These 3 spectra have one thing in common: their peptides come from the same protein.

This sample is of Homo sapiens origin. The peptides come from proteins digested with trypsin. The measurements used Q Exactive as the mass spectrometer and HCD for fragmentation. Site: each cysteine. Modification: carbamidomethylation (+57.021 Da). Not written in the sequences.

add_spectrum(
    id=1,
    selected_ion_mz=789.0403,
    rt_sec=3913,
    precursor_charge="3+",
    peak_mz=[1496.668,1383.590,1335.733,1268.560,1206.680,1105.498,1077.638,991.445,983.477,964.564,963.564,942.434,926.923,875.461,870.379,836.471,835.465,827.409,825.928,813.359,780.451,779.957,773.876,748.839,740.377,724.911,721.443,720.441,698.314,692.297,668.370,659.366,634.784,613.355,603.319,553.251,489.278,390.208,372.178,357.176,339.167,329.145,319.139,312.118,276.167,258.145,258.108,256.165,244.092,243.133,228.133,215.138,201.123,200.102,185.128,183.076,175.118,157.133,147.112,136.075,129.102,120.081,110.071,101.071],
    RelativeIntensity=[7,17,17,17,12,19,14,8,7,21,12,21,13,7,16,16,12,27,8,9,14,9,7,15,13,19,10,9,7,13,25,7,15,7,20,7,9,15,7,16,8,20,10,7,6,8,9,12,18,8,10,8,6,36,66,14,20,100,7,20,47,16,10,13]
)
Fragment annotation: 101.071: immonium Q, 110.071: immonium H, 136.075: immonium Y, 157.133: a2+, 175.118: y1+, 185.128: b2+, 200.102: internal AQ, 215.138: internal EL-CO, 228.133: internal LN, 243.133: internal EL, 244.092: internal NE, 256.165: b3+, 258.108: internal QE, 276.167: y2+, 329.145: internal AQE, 339.167: internal ELN-H2O, 357.176: internal ELN, 390.208: y3+, 489.278: y4+, 553.251: y9++, 603.319: y5+, 634.784: y10++, 692.297: y11++, 740.377: y6+, 748.839: y12++, 813.359: y13++, 827.409: y7+, 870.379: y14++, 926.923: y15++, 942.434: y8+, 991.445: y16++, 1105.498: y9+, 1268.560: y10+, 1383.590: y11+, 1496.668: y12+
Peptide: AIAQELNELDYYDSHNVNTR - confident

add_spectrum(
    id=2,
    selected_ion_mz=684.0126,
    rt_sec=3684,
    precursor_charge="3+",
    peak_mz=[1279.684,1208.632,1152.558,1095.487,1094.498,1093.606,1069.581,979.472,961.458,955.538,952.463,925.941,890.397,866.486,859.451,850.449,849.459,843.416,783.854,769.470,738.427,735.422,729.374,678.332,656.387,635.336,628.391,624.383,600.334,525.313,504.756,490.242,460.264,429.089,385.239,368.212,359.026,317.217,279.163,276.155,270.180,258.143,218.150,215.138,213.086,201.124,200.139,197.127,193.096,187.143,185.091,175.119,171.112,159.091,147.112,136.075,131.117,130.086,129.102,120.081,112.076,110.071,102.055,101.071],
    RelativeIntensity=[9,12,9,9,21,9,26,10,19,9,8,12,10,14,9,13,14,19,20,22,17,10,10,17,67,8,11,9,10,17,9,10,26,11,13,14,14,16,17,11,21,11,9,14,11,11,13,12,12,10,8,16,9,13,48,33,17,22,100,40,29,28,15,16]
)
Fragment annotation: 102.055: immonium E, 120.081: b3-H2O++, 129.102: y1-H2O+, 130.086: y1-NH3+, 147.112: y1+, 200.139: b2+, 317.217: y3+, 368.212: y6++, 490.242: y8++, 600.334: b6+, 678.332: prec-NH3+++, 729.374: b7+, 735.422: y6+, 843.416: b8+, 850.449: y7+, 925.941: y16++, 952.463: b17++, 961.458: y17++, 979.472: y8+, 1094.498: y9+
Peptide: KAGTQ(+0.98)IENIDEDFRDGLK - probable

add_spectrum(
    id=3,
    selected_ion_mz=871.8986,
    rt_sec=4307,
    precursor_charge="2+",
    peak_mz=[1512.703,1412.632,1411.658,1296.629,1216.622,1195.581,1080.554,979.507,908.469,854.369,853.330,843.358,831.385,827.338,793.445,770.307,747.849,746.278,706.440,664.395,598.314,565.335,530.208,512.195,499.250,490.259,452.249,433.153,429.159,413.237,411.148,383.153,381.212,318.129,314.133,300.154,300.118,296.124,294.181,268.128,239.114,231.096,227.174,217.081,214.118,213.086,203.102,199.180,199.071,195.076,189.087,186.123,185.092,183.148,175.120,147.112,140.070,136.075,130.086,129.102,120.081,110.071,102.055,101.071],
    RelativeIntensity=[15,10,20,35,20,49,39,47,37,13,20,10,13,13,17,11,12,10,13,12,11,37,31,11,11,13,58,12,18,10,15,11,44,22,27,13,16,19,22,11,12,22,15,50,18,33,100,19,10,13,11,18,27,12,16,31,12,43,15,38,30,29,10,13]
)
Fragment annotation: 102.055: a1+, 120.081: immonium F, 129.102: y1-H2O+, 130.086: y1-NH3+, 147.112: y1+, 189.087: internal TD-CO, 199.071: internal TD-H2O, 203.102: a2+, 213.086: b2-H2O+, 217.081: internal TD, 231.096: b2+, 294.181: y2+, 300.118: internal TTD-H2O, 314.133: b3-H2O+, 318.129: internal TTD, 381.212: y3+, 413.237: internal Q(+0.98)VIA, 429.159: b4-H2O+, 433.153: internal TDTD, 452.249: y4+, 490.259: y9++, 530.208: b5-H2O+, 565.335: y5+, 664.395: y6+, 746.278: b7-H2O+, 747.849: y14-H2O++, 793.445: y7+, 908.469: y8+, 979.507: y9+, 1080.554: y10+, 1195.581: y11+, 1296.629: y12+, 1411.658: y13+, 1512.703: y14+
Peptide: ETTDTDTADQ(+0.98)VIASFK - confident

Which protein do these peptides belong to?
Alpha-actinin-4 (ACTN4, O43707).

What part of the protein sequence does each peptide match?
KAGTQIENIDEDFRDGLK (66-83), AIAQELNELDYYDSHNVNTR (475-494), ETTDTDTADQVIASFK (838-853).

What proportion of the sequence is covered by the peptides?
covered=54; length=911 residues; coverage=6%